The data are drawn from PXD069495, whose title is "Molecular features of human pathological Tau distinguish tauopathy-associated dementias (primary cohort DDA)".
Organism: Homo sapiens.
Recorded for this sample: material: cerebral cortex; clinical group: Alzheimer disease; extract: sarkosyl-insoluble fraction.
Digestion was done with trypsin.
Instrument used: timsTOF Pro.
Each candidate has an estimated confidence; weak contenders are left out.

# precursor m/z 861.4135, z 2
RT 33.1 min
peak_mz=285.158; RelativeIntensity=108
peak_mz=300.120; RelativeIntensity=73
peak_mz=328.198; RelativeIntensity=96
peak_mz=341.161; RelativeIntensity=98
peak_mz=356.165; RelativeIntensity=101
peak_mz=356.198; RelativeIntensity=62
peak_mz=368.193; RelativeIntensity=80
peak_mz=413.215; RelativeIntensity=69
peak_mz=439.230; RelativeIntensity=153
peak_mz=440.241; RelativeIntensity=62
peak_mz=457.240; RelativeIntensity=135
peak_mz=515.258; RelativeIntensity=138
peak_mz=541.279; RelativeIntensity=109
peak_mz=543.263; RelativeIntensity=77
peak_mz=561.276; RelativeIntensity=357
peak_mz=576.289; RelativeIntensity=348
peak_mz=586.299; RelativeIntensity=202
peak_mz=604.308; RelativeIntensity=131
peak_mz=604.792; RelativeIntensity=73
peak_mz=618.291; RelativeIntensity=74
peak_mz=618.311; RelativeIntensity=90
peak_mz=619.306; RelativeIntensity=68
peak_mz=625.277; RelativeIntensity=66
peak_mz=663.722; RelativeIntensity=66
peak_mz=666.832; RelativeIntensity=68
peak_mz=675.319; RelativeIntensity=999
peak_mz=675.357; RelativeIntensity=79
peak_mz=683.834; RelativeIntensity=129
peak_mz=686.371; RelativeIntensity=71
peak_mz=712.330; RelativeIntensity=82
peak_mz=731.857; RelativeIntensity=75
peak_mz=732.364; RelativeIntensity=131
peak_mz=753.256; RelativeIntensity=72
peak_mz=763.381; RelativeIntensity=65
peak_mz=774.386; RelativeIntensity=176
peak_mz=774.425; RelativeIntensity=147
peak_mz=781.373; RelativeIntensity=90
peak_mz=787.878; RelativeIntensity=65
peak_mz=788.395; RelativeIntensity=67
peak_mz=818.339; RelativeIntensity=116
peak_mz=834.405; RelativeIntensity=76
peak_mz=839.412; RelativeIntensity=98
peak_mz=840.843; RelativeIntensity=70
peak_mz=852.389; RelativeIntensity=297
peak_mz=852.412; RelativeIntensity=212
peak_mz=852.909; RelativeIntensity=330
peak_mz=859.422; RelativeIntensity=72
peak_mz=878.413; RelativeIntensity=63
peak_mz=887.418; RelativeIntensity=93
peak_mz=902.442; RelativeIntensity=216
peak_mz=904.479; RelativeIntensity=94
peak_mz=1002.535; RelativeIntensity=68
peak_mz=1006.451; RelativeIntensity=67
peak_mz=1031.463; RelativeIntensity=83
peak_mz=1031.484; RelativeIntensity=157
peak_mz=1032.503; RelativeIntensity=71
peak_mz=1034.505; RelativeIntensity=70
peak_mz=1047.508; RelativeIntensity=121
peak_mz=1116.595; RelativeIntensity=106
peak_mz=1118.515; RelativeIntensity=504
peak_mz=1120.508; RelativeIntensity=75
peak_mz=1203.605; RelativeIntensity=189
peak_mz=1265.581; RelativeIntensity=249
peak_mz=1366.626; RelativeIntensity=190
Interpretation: AAAAATFSEQVGGGSGGAGR - 99%
Modifications: none; Precursor mass error: -0.2 ppm; Explained intensity: 52%; Organism: Homo sapiens; Order not shown by the fragments: G14-R20
Peak annotations:
675.32  y9
1118.52  y13
561.28  y7
852.91  parent-17(2+)
1265.58  y14
902.44  y11
852.41  parent-18(2+)
586.30  b7-18
1366.63  y15
774.39  y10
1031.48  y12
439.23  b6-18
457.24  b6
604.31  b7
1047.51  b11
285.16  b4
328.20  a5
781.37  y18-18(2+)
543.26  y7-18
618.29  y8
356.20  b5